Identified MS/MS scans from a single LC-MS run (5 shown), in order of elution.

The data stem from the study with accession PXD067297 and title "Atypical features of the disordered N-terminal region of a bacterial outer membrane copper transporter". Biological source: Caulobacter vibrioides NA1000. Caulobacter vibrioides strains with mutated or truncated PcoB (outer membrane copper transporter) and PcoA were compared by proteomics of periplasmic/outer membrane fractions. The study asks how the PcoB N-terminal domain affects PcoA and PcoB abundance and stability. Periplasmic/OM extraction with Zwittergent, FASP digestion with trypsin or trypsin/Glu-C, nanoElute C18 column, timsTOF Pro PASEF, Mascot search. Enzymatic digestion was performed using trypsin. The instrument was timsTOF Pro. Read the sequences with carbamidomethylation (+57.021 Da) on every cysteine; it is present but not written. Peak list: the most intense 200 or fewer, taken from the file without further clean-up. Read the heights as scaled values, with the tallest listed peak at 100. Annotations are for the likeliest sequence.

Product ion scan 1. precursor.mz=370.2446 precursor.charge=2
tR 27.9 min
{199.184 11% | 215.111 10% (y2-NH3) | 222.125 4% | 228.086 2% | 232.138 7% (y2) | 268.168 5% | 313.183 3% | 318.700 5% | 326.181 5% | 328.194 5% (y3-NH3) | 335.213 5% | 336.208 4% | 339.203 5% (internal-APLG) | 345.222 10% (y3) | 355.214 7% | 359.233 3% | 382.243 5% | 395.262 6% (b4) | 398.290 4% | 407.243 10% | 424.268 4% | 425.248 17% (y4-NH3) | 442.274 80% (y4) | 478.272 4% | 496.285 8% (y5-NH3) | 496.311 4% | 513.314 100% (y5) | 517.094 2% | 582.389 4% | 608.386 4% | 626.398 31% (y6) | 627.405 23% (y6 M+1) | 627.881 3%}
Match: ILAPLGR (firm)
Error: -0.8 ppm
Share of listed intensity explained: 76%
Source protein: Kef-type K+ transport system (CCNA_01568, A0A0H3C9S1)
Protein's organism: Caulobacter vibrioides
Neutral mass: 738.475 Da
Stretches of unproven order: G6-R7

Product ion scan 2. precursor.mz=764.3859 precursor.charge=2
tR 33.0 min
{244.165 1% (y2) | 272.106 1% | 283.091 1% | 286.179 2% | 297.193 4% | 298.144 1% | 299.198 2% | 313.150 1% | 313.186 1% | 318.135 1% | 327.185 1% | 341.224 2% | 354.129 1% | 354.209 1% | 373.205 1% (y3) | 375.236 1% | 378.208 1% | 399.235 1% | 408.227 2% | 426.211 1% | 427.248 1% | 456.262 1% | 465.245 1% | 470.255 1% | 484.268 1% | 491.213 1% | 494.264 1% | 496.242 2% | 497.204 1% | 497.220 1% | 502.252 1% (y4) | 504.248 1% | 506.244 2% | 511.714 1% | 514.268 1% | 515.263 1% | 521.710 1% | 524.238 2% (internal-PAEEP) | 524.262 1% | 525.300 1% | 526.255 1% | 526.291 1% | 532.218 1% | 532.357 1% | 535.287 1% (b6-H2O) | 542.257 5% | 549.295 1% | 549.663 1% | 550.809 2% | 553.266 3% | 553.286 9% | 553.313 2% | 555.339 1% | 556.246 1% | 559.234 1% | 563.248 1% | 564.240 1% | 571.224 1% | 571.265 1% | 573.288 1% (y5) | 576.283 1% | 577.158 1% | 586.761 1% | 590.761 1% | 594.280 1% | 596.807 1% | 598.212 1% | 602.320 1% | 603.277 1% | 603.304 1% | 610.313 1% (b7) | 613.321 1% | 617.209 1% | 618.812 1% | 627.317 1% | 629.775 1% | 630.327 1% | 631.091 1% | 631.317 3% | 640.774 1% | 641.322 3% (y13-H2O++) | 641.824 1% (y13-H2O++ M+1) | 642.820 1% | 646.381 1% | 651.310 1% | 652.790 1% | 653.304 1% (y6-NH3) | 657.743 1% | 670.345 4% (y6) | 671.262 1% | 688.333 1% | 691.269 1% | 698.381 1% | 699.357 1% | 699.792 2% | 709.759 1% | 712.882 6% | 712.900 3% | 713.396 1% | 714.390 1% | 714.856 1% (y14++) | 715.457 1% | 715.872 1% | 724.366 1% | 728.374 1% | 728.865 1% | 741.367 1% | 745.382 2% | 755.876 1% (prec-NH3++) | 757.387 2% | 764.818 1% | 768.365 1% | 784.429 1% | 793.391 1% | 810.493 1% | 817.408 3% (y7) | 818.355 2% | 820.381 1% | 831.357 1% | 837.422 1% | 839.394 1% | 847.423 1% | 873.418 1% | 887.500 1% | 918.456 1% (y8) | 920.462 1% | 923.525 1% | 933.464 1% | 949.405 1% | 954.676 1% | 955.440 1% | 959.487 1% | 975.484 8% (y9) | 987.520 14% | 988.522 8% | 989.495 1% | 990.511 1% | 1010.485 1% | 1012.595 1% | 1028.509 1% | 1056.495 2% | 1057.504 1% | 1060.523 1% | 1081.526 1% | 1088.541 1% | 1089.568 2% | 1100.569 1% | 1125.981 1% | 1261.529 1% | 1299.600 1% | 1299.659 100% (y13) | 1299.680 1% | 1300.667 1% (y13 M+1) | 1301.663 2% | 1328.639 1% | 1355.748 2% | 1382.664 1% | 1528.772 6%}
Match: VEPGGLGTFPAEEPK (good)
Error: -2.9 ppm
Share of listed intensity explained: 39%
Source protein: Membrane alanine aminopeptidase (CCNA_01202, A0A0H3C5Y0)
Protein's organism: Caulobacter vibrioides
Neutral mass: 1526.757 Da
Stretches of unproven order: P3-L6, P14-K15

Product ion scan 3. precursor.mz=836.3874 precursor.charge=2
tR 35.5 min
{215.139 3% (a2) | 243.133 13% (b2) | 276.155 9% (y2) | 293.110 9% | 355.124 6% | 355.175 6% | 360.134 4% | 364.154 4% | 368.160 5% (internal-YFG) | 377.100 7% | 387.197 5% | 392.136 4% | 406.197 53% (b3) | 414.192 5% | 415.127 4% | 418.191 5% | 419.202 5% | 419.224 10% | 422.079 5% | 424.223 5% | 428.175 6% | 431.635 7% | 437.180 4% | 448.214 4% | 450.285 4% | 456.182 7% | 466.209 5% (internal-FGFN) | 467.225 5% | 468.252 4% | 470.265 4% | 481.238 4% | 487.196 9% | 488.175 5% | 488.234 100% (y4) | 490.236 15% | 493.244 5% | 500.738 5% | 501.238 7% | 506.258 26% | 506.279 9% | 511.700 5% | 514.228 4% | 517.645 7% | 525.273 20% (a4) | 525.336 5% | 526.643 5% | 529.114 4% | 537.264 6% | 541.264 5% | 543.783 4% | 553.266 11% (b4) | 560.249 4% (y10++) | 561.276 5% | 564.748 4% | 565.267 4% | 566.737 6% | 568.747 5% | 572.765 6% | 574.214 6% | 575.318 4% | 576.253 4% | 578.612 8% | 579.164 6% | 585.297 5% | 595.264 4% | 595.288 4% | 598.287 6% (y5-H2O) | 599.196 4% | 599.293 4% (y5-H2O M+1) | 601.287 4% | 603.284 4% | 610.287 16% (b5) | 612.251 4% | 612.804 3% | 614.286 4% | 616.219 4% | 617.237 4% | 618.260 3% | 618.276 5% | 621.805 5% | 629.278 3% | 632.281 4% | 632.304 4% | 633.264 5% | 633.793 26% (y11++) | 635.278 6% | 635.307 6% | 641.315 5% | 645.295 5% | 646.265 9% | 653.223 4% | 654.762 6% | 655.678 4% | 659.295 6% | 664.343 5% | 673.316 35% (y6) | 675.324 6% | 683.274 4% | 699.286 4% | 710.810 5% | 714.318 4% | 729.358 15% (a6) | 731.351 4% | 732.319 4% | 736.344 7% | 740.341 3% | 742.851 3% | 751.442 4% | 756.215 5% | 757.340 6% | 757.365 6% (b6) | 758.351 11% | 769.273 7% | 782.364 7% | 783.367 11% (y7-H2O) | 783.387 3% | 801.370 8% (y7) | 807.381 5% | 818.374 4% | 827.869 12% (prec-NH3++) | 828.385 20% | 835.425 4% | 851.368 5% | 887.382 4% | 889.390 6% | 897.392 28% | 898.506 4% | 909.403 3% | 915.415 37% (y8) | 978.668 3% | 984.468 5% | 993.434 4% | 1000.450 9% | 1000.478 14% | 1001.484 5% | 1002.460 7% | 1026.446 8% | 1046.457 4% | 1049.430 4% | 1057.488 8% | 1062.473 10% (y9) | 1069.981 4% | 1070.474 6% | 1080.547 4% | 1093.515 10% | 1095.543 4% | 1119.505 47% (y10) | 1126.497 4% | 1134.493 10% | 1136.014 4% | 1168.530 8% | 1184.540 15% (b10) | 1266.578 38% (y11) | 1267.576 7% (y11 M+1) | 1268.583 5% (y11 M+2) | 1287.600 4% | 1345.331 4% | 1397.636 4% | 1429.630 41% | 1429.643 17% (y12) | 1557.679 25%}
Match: IEYFGFNQGQPDEK (firm)
Error: +1.6 ppm
Share of listed intensity explained: 40%
Source protein: Uncharacterized protein (CCNA_01084, A0A0H3C8L3)
Protein's organism: Caulobacter vibrioides
Neutral mass: 1670.760 Da
Stretches of unproven order: I1-E2, G9-Q10, P11-D12, E13-K14
Probably co-isolated: EIETYHNLLEGGQEDFESSGAGK (3+), giving y5 419.224, y6 506.258, y8 782.364, y9 897.392, b8 1000.478

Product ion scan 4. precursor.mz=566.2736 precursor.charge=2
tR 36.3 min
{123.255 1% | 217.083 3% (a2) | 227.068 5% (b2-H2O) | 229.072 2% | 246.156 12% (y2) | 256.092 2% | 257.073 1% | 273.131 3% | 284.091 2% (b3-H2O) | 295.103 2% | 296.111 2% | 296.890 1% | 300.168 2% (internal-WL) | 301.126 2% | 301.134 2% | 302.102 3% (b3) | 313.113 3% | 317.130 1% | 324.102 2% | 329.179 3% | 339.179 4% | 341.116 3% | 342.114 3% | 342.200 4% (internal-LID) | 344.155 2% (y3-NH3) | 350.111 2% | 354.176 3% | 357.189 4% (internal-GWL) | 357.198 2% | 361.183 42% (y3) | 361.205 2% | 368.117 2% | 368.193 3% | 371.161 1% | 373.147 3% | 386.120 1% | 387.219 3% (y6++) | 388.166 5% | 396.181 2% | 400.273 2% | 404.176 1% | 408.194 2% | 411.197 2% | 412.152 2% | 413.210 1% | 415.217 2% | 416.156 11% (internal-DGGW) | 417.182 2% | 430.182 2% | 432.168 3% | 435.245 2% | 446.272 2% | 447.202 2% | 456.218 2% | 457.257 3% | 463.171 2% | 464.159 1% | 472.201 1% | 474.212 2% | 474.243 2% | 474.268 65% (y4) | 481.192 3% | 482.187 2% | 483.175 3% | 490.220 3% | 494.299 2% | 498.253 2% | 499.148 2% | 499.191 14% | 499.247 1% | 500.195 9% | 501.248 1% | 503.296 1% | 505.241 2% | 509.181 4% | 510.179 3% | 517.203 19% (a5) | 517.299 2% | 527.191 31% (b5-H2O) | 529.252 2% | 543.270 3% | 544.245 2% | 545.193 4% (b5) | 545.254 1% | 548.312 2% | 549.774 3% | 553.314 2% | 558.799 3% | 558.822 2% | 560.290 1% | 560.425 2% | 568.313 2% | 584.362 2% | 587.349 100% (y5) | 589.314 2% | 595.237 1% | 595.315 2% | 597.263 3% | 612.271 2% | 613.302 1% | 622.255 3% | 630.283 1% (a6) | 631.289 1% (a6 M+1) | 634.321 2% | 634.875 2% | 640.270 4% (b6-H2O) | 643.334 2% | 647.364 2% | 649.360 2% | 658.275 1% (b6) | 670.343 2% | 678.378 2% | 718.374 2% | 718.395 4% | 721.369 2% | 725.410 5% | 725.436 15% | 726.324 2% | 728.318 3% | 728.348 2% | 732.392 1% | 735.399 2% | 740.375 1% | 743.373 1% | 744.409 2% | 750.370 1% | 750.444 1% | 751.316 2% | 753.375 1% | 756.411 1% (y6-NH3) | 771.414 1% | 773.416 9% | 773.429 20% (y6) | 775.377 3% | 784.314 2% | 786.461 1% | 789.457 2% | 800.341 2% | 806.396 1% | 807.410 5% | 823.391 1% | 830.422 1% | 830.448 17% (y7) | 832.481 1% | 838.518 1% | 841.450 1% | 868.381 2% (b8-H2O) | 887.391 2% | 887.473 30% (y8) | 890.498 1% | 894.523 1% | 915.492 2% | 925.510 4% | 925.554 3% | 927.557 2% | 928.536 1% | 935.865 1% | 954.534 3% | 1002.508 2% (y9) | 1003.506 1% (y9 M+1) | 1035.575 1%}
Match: EDGGWLIDAR (firm)
Error: -2.6 ppm
Share of listed intensity explained: 56%
Source protein: Magnesium and cobalt efflux protein corC-like protein (CCNA_00369, A0A0H3C5Q3)
Protein's organism: Caulobacter vibrioides
Neutral mass: 1130.533 Da
Stretches of unproven order: A9-R10

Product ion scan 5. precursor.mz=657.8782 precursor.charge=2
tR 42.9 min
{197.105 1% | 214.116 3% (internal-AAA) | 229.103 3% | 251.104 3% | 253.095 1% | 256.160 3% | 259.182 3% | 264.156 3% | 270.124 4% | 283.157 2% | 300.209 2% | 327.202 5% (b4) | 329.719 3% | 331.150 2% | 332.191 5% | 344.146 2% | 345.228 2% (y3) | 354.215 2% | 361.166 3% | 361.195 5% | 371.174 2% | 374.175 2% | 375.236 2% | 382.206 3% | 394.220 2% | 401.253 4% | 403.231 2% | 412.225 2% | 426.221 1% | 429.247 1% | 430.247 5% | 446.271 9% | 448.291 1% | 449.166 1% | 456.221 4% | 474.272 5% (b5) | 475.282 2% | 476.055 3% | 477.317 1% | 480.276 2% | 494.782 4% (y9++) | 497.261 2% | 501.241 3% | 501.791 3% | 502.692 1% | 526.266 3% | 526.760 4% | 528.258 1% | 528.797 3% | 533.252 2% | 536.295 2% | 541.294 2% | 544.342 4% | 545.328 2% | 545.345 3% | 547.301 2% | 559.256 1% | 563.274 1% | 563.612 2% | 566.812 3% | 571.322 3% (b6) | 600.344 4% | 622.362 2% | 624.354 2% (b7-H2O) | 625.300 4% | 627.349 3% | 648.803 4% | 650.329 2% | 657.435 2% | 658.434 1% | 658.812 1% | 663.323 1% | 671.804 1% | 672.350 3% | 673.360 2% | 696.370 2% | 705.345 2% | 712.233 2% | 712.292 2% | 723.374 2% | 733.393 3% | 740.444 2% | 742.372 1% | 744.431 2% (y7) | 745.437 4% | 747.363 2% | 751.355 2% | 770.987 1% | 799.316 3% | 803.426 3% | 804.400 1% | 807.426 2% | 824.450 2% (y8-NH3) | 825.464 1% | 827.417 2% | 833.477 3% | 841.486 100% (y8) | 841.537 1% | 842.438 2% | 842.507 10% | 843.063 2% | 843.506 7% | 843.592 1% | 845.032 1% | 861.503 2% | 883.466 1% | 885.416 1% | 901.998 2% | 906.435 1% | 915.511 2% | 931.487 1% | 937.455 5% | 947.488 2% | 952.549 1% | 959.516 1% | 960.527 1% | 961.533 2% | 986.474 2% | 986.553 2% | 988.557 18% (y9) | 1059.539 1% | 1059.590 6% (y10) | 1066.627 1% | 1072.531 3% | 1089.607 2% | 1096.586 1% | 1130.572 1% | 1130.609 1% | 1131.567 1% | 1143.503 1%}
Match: LAAAFPAQSILGR (good)
Error: -2.8 ppm
Share of listed intensity explained: 36%
Source protein: GGDEF/EAL phosphodiesterase PdeA (pdeA, A0A0H3CDG5)
Protein's organism: Caulobacter vibrioides
Neutral mass: 1313.742 Da
Stretches of unproven order: L1-A3, A7-I10, L11-R13